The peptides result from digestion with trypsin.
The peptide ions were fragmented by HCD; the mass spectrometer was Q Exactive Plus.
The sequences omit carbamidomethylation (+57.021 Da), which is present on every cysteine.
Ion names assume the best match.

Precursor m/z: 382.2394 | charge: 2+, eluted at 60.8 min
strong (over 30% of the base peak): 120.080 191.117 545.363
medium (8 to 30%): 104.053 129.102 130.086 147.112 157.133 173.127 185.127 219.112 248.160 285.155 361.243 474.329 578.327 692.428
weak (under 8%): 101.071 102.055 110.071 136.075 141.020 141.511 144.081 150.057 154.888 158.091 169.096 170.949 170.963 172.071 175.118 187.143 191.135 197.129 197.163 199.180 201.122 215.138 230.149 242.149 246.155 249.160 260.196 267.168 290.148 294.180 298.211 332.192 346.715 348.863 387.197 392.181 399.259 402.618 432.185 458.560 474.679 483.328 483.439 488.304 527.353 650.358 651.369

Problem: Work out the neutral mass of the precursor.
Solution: 762.464 Da, which is the difference m/z − 1.00728 multiplied by 2.

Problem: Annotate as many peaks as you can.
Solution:
147.112 y(1) +K
248.160 y(2) +T
361.243 y(3) +L
474.329 y(4) +L
545.363 y(5) +A
692.428 y(6) +F
346.715 y(6)²⁺
219.112 b(2) +AF
290.148 b(3) +A
129.102 y(1)-H2O
130.086 y(1)-NH3
230.149 y(2)-H2O
527.353 y(5)-H2O
191.117 a(2)
157.133 internal-AL-CO
185.127 internal-AL
187.143 internal-LT-CO
197.129 internal-LT-H2O
215.138 internal-LT
298.211 internal-ALL
399.259 internal-ALLT
120.080 immonium F

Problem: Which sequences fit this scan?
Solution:
- AFALLTK (confidence 0.99)

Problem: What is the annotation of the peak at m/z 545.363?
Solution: The peak at m/z 545.363 is y(5): the last 5 residues (ALLTK), charge 1+.

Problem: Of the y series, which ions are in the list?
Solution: y1, y2, y3, y4, y5 and y6.

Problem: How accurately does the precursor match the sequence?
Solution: Theoretical m/z = 382.2393, thus error = +0.4 ppm.